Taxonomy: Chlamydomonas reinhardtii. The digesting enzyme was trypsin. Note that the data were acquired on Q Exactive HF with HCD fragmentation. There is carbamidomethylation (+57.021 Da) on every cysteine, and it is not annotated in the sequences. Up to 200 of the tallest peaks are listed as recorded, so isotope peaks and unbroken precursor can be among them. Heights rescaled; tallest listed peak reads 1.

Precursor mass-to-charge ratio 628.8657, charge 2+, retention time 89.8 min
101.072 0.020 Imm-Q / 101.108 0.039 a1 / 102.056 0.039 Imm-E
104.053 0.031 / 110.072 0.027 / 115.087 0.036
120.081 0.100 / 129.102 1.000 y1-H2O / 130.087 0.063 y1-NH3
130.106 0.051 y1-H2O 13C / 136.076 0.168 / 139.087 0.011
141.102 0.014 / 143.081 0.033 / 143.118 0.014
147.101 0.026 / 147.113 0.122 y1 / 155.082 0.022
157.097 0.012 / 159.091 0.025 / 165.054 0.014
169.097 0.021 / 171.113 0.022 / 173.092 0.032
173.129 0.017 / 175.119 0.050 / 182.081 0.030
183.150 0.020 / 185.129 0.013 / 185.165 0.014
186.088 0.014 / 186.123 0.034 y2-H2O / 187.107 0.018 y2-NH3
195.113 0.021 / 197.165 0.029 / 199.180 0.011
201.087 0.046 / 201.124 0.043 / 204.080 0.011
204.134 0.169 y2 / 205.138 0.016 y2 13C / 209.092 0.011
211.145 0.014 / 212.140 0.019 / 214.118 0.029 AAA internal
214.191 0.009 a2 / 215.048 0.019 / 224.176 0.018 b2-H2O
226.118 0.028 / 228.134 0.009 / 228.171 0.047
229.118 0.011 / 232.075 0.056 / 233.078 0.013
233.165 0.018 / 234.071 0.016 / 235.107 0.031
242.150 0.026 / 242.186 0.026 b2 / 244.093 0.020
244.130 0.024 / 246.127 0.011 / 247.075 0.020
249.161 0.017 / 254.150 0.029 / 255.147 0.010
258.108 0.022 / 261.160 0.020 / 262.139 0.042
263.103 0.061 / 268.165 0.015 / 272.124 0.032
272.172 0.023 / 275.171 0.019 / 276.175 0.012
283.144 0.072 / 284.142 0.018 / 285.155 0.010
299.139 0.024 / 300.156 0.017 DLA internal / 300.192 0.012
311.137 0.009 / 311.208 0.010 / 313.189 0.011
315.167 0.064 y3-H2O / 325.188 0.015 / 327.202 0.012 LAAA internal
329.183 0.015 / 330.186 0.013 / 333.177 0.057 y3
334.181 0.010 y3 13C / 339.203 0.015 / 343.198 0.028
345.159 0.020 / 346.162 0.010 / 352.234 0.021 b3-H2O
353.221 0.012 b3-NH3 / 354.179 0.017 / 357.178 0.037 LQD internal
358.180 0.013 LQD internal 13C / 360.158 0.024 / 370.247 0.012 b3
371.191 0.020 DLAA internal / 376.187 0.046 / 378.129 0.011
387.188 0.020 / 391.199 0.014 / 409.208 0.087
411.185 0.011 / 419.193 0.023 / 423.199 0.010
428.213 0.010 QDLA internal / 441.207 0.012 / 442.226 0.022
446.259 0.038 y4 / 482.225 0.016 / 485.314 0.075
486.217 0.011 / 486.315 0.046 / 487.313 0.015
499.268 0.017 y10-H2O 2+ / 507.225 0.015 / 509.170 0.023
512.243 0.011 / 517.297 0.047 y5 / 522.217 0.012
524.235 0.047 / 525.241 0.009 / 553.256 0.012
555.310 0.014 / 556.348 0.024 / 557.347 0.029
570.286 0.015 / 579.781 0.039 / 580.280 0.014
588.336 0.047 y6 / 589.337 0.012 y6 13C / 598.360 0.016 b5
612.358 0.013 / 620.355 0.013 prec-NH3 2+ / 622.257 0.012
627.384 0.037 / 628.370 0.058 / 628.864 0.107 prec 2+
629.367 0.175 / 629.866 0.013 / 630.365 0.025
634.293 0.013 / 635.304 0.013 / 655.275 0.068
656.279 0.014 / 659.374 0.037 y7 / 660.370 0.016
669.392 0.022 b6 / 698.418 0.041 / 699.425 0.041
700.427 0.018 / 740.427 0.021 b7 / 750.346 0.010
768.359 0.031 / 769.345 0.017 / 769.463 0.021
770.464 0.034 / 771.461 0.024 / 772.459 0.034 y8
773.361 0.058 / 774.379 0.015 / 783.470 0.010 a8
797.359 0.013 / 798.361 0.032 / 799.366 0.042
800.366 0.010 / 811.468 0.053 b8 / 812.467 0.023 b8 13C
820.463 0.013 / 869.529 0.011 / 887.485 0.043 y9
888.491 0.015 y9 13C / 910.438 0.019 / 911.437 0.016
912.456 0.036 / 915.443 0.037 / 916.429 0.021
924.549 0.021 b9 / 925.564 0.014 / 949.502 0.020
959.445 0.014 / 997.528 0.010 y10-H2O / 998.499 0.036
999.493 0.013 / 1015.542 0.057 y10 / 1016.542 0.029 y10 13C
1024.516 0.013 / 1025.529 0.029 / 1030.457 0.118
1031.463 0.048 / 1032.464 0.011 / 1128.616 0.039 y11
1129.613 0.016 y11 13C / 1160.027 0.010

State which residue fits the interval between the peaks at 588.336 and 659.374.
A residue mass of 71.037, that of alanine (A), matches the observed gap of 71.038.

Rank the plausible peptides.
KLQDLAAALEGK [99%]
Further peaks fit a co-eluting peptide: VKDFIMDFDK (2+), giving b2 228.17; y2 262.14; b3 343.20; y3 409.21; y4 524.24; y5 655.28; y6 768.36; y8 1030.46